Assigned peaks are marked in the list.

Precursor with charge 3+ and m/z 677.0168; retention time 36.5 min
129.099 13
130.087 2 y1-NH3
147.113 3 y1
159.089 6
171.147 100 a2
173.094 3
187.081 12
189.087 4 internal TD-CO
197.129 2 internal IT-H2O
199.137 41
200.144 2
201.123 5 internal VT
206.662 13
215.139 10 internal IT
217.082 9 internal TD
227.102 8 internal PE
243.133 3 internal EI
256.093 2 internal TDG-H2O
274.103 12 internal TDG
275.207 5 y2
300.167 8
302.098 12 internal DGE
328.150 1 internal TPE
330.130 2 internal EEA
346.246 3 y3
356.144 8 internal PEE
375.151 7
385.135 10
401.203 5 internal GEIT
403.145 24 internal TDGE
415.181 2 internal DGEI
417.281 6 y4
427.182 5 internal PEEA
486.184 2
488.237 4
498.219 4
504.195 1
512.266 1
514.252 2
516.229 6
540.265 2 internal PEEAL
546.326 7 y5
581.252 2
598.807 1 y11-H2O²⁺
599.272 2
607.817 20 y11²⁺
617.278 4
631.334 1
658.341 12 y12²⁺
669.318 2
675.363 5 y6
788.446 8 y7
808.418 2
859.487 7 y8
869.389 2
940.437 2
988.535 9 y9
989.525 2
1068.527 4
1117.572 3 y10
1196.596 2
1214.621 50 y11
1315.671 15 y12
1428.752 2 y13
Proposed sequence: VVTDGEITPEEALEEAAKK 98%
PTMs: none
Matched intensity: 70%
Cleavages seen: 13 of 18
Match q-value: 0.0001
Protein match: DNA-directed RNA polymerase subunit Rpo11 (rpo11, Q8U4N1)
Protein's organism: Pyrococcus furiosus
Stretches of unproven order: V1-E6

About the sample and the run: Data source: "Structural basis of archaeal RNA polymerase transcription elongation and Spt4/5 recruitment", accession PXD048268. Origin (species): Pyrococcus furiosus. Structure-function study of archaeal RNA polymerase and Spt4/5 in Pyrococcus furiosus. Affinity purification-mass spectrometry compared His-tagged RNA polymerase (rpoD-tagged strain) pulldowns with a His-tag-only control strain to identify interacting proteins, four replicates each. The protease here was trypsin. MS used: Q Exactive HF.